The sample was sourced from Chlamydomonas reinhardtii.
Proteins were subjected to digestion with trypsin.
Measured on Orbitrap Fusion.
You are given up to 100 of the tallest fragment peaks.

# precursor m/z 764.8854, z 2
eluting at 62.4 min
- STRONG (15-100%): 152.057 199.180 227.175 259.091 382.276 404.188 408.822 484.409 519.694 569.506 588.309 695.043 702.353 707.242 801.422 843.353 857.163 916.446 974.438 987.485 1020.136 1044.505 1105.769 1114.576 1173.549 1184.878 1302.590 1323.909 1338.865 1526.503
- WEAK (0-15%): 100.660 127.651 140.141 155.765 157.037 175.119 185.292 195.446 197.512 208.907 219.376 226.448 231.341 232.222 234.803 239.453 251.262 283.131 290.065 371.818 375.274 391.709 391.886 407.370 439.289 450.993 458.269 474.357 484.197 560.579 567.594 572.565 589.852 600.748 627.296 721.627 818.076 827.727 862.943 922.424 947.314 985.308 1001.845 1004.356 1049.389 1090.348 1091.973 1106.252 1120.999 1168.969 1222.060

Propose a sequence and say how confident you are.
LIEEGADVNALNDR
Confidence: confident

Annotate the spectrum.
199.180 → a(2)
1044.505 → y(10)
1302.590 → y(12)
702.353 → y(6)
227.175 → b(2)
916.446 → y(8)
801.422 → y(7)
404.188 → y(3)
1173.549 → y(11)
987.485 → y(9)
588.309 → y(5)
175.119 → y(1)

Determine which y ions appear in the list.
y1, y3, y5, y6, y7, y8, y9, y10, y11 and y12.

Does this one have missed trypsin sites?
It has none.

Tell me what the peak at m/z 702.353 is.
The ion at m/z 702.353 is y(6), corresponding to the last 6 residues (NALNDR), charge 1+.

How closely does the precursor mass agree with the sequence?
Theoretical m/z 764.8837; mass error +2.2 ppm.